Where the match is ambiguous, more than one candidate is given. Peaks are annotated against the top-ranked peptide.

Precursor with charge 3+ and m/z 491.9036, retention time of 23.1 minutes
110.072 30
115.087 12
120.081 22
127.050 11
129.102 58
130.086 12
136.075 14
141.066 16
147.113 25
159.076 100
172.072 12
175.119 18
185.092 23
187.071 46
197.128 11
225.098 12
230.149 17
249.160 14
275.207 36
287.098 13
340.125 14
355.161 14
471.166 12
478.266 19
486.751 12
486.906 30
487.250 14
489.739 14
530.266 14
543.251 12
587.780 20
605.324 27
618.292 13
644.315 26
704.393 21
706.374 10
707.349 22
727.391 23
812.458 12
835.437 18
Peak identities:
147.11: y(1) +K
275.21: y(2) +K
605.32: y(6)
704.39: y(7) +V
835.44: y(8) +M
486.75: y(9) 2+ +H
530.27: y(10) 2+ +S
587.78: y(11) 2+ +D
644.32: y(12) 2+ +L
187.07: b(2) +DA
129.10: y(1)-H2O
130.09: y(1)-NH3
159.08: a(2)
225.10: internal SH
340.13: internal DSH
471.17: internal DSHM
110.07: H immonium
487.25: y(9) 2+ iso1
Best hit: DALDSHMVGGTDKK (99%)
PTMs: none; Molecular formula: C60H100N18O23S; Mass error: -2.7 ppm; Intensity explained: 59%; Precursor neutral mass: 1472.689 Da; Order taken from the database: D1-A2, G9-D12

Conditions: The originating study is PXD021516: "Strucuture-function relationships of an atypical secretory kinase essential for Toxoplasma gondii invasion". The material is from Toxoplasma gondii GT1. The proteins underwent trypsin digestion. Mass spectrometer used: Q Exactive Plus.